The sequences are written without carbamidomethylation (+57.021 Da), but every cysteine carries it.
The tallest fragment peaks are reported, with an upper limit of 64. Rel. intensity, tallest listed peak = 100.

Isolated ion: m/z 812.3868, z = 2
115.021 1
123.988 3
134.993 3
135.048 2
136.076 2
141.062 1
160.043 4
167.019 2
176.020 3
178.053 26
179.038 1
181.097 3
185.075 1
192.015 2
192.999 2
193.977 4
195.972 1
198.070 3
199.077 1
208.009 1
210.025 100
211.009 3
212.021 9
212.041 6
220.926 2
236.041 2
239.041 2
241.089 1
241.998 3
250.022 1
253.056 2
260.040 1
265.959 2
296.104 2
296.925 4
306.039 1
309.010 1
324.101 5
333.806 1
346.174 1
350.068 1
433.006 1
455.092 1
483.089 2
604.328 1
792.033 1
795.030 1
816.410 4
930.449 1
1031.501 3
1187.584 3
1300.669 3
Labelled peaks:
604.33	y6+
816.41	y8+ +PD
930.45	y9+ +N
1031.50	y10+ +T
1187.58	y12+ +GV
1300.67	y13+ +L
324.10	b2+ +YC
296.10	a2+
136.08	imm. Y
Candidates:
#1 YCLGVTNPDSGIAEK: 0.90
Modified residues: only the fixed ones
Monoisotopic mass: 1622.7610 Da
Error: -1.2 ppm
Precursor neutral mass: 1622.759 Da

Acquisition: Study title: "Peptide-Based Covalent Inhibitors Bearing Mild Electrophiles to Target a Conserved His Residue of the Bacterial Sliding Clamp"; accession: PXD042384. Origin (species): Escherichia coli. The digest was prepared with trypsin. Instrument for these spectra: Q Exactive.